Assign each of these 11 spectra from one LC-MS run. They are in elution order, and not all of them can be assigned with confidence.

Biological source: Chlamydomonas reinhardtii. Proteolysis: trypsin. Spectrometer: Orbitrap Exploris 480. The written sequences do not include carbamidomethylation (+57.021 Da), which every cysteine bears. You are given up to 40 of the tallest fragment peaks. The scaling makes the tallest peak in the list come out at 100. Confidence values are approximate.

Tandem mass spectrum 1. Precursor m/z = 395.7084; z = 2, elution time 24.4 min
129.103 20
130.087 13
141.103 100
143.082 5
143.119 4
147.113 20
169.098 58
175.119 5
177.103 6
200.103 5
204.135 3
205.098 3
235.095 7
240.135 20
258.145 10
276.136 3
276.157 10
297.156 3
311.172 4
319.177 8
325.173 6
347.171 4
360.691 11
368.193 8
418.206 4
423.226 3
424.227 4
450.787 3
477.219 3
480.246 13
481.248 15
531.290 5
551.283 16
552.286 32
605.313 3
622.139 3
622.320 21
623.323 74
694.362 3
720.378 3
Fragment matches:
147.113: y1 +K
276.157: y2 +E
423.226: y3 +F
480.246: y4 +G
551.283: y5 +A
622.320: y6 +A
169.098: b2 +(+26)-AA
240.135: b3 +A
311.172: b4 +A
368.193: b5 +G
129.103: y1-H2O
130.087: y1-NH3
258.145: y2-H2O
141.103: a2
143.082: int(AA)
177.103: int(GF-CO)
200.103: int(AAG)
205.098: int(GF)
276.136: int(AGF)
347.171: int(AAGF)
Sequences that fit:
1. (+26)-AAAAGFEK (strong)
Precursor neutral mass: 789.402 Da

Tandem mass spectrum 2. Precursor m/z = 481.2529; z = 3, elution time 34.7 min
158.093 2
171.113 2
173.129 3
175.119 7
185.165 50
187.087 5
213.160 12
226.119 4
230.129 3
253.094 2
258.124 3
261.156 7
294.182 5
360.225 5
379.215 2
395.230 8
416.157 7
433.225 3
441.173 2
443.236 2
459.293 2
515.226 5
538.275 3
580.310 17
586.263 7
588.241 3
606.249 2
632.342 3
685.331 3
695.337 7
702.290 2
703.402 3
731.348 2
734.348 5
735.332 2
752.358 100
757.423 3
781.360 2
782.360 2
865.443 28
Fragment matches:
261.156: y2 +NK
360.225: y3 +V
459.293: y4 +V
757.423: y8
379.215: y8²⁺
416.157: b3 +YDH
515.226: b4 +V
586.263: b5 +A
685.331: b6 +V
Sequences that fit:
1. YDHVAVGTGT(-h2o)VVNK (very weak)
2. YDHVAVGT(-h2o)GTVVNK (very weak)
Precursor neutral mass: 1440.737 Da

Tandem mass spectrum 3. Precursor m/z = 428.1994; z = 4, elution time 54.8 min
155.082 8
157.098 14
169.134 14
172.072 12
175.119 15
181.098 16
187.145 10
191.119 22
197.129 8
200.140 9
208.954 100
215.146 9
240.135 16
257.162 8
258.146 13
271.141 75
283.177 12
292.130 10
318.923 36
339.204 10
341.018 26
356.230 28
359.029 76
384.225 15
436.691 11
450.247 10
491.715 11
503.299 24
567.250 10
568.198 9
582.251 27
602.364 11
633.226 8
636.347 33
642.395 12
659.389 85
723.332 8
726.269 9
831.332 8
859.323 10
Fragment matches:
436.691: y7²⁺
582.251: y9²⁺ +YQ
157.098: b2 +VG
271.141: b3 +N
384.225: b4 +L
257.162: y2-H2O
258.146: y2-NH3
491.715: y8-H2O²⁺
356.230: a4
Sequences that fit:
1. VGNLYYQPYSPEQK plus an aluminium ion in place of three protons (+23.958 Da), site not determined (weak)
Precursor neutral mass: 1708.768 Da

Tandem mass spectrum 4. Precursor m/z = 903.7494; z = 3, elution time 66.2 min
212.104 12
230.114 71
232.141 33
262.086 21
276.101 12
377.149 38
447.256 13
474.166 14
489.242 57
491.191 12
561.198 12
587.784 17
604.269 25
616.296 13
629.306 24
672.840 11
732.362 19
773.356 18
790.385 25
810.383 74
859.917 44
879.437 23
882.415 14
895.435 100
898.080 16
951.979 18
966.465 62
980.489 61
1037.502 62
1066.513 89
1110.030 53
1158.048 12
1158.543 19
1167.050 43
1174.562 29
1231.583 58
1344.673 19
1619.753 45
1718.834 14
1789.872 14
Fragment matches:
232.141: y2 +GR
489.242: y4 +QE
604.269: y5 +D
732.362: y6 +K
879.437: y7 +F
966.465: y8 +S
1037.502: y9 +A
1174.562: y10 +H
587.784: y10²⁺
1231.583: y11 +G
616.296: y11²⁺
1344.673: y12 +L
672.840: y12²⁺
1619.753: y14 +GW(diox)
810.383: y14²⁺
1718.834: y15 +V
859.917: y15²⁺
1789.872: y16 +A
895.435: y16²⁺
951.979: y17²⁺ +I
980.489: y18²⁺ +G
1066.513: y20²⁺ +GD
1110.030: y21²⁺ +S
1167.050: y22²⁺ +N
230.114: b3 +TGA
377.149: b4 +M(ox)
491.191: b5 +N
773.356: y13-NH3²⁺
1158.048: y22-H2O²⁺
1158.543: y22-NH3²⁺
212.104: b3-H2O
474.166: b5-NH3
561.198: b6-NH3
882.415: prec-CH4SO³⁺
898.080: prec-NH3³⁺
262.086: int(M(ox)N)
276.101: int(GAM(ox))
Sequences that fit:
1. TGAM(ox)NSGDGIAVGW(diox)LGHASFKDQEGR (strong)
Precursor neutral mass: 2708.226 Da

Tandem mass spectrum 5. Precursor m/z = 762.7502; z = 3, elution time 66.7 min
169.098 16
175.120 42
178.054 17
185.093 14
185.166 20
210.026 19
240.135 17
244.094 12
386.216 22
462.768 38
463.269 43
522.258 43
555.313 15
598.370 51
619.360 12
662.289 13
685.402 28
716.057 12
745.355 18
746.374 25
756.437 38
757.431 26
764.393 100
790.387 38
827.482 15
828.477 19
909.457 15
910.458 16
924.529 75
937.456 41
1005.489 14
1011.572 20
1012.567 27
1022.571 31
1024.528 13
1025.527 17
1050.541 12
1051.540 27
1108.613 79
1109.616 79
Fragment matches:
175.120: y1 +R
598.370: y5
685.402: y6 +S
756.437: y7 +A
827.482: y8 +A
924.529: y9 +P
462.768: y9²⁺
1011.572: y10 +S
1108.613: y11 +P
244.094: b2 +DQ
662.289: b6
790.387: b7 +K
937.456: b8 +F
1050.541: b9 +L
909.457: a8
169.098: int(PA)
185.093: int(PS)
240.135: int(PAA)
463.269: y9²⁺ iso1
910.458: a8 iso1
1109.616: y11 iso1
Sequences that fit:
1. DQD(-h2o)AHIKFLKPSPAASPIVNR (moderate)
Precursor neutral mass: 2285.229 Da

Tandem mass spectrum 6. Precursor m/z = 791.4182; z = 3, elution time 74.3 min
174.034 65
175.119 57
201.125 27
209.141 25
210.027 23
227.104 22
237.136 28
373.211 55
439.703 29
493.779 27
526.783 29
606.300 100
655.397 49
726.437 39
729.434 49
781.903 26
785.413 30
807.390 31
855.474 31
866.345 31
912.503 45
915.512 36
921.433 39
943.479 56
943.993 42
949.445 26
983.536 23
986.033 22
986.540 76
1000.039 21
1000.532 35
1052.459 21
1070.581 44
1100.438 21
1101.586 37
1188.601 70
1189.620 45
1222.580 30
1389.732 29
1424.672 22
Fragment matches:
373.211: y3 +PEK
729.434: y6 +SRI
915.512: y7 +W
986.540: y8 +A
493.779: y8²⁺
1101.586: y9 +D
1188.601: y10 +S
655.397: b6
726.437: b7 +A
855.474: b8 +E
912.503: b9 +G
983.536: b10 +A
1070.581: b11 +S
943.479: b18²⁺
1000.039: b19²⁺ +I
526.783: b11-H2O²⁺
785.413: prec-NH3³⁺
201.125: int(SL)
227.104: int(PE)
1000.532: b19²⁺ iso1
Sequences that fit:
1. RVQASLAEGASLSDAWSRIPEK at M+1 (very strong)
Precursor neutral mass: 2371.233 Da (M+1 peak)

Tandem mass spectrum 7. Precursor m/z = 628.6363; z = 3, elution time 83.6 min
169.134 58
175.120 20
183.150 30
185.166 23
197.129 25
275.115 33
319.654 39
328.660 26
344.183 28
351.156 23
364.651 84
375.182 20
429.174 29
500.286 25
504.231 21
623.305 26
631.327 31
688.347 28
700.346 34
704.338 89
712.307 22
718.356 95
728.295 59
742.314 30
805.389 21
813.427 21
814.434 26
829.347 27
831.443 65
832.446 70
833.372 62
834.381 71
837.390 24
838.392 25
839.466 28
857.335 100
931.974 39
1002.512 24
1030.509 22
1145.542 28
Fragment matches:
344.183: y3 +PLD
500.286: y4 +R
631.327: y5 +M
718.356: y6 +S
831.443: y7 +L
728.295: b6
364.651: b6²⁺
857.335: b7 +E
429.174: b7²⁺
700.346: y6-H2O
813.427: y7-H2O
829.347: a7
375.182: int(SMR)
Sequences that fit:
1. GIDRFDEPVLSMRPLD + an aluminium ion in place of three protons (+23.958 Da) (site open) (weak)
Precursor neutral mass: 1882.887 Da

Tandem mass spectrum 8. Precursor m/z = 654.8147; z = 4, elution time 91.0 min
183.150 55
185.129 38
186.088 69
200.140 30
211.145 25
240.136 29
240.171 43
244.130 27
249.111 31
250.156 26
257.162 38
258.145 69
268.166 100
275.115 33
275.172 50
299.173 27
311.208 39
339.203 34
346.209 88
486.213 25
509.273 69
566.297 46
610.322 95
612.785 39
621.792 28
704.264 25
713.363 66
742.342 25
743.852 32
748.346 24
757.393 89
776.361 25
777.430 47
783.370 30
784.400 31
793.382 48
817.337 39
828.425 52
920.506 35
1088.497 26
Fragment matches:
275.172: y2 +QK
346.209: y3 +A
509.273: y4 +Y
610.322: y5 +T
757.393: y6 +F
828.425: y7 +A
268.166: b3 +GPL
339.203: b4 +A
486.213: b9²⁺
621.792: b12²⁺ +LAS
743.852: b14²⁺ +PF
257.162: y2-H2O
258.145: y2-NH3
250.156: b3-H2O
817.337: b8-NH3
612.785: b12-H2O²⁺
240.171: a3
311.208: a4
183.150: int(PL-CO)
185.129: int(LA)
186.088: int(AN)
211.145: int(PL)
299.173: int(LAN)
Sequences that fit:
1. GPLANLDEHLASPFTSNAFTYAQK with an aluminium ion in place of three protons (+23.958 Da); the site is not settled (weak)
Precursor neutral mass: 2615.230 Da

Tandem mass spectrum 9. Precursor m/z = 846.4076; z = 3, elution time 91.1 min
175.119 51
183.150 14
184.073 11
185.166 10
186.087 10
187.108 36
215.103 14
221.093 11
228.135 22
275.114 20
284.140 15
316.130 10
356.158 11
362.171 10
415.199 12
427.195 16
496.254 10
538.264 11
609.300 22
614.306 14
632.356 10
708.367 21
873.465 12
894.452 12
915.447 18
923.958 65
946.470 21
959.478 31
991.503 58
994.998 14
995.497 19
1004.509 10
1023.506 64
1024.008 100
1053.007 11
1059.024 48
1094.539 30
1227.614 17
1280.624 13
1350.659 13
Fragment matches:
175.119: y1 +R
632.356: y6
1004.509: y8 +WW
1280.624: y10 +EF
923.958: y15²⁺
959.478: y16²⁺ +A
994.998: y17²⁺ +A
1023.506: y18²⁺ +G
1059.024: y19²⁺ +A
1094.539: y20²⁺ +A
915.447: y15-NH3²⁺
184.073: b3-H2O
356.158: b5-CH4SO
427.195: b6-CH4SO
995.497: y17²⁺ iso1
1024.008: y18²⁺ iso1
Sequences that fit:
1. GSGM(ox)AAGAAPPSREEFWWAMGVVR at M+1 (strong)
Precursor neutral mass: 2536.201 Da (M+1 peak)

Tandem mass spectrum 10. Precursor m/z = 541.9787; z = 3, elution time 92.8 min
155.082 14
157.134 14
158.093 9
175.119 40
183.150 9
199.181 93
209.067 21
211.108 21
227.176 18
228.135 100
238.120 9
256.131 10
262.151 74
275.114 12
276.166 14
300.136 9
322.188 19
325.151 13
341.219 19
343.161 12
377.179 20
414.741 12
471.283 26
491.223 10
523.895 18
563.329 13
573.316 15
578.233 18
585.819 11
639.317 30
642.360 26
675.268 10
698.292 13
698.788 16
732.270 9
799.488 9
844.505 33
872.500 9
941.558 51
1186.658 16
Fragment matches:
175.119: y1 +R
322.188: y2 +F
844.505: y7
941.558: y8 +P
471.283: y8²⁺
1186.658: y11 +GTS
642.360: y12²⁺ +P
228.135: b2 +VQ
341.219: b3 +L
158.093: y1-NH3
211.108: b2-NH3
155.082: int(PG)
199.181: int(LL-CO)
227.176: int(LL)
238.120: int(PGT-H2O)
256.131: int(PGT)
343.161: int(PGTS)
Sequences that fit:
1. VQLPGTSPE(-h2o)LLGKFR (strong)
Precursor neutral mass: 1622.914 Da

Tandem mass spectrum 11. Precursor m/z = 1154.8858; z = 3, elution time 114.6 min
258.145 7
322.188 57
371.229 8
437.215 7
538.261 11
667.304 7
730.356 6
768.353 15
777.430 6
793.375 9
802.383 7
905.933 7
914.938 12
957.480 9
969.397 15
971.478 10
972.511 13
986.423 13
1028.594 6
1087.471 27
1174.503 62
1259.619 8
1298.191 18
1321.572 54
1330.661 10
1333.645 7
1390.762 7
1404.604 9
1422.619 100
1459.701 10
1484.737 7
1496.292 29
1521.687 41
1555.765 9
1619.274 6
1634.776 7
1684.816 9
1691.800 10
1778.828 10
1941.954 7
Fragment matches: no ion series assigned
Sequences that fit: no reliable match
Precursor neutral mass: 3461.636 Da